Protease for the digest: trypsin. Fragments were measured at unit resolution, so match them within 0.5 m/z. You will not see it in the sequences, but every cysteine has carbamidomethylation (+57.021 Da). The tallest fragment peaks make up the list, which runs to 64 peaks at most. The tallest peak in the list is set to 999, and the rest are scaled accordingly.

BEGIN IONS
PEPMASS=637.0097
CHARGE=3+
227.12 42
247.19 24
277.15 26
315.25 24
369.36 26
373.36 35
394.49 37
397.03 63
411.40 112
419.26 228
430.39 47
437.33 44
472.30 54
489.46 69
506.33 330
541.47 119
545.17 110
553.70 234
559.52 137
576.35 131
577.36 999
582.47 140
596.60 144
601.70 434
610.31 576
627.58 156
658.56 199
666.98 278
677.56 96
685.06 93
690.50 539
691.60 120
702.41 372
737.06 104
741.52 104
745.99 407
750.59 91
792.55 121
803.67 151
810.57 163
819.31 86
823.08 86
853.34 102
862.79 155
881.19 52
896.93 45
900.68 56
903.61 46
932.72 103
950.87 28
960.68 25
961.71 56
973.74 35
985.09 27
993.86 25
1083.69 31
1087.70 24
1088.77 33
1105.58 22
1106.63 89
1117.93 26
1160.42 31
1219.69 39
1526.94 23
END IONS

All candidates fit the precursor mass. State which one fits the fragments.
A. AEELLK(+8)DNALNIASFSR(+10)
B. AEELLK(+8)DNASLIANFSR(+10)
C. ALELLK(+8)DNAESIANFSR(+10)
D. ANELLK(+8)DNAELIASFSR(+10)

The answer is ANELLK(+8)DNAELIASFSR(+10), option D.

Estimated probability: 0.99
Interpreted peaks:
  577.36 y_5
  610.31 b_11++
  690.50 y_6
  601.70 b_11-H2O++
  745.99 b_14++
  702.41 b_13++
  506.33 y_4
  666.98 b_12++
  553.70 b_10++
  419.26 y_3
  810.57 b_15-H2O++
  862.79 y_15++
  803.67 y_7
  559.52 y_10++
  792.55 b_7
  691.60 y_6 isotope
  541.47 b_5
  737.06 b_14-H2O++
  741.52 y_13++
  932.72 y_8
  677.56 b_6
  685.06 y_12++
  1106.63 b_10
  819.31 b_15++
  397.03 b_7++
  1219.69 b_11
  960.68 b_9-NH3
  315.25 b_3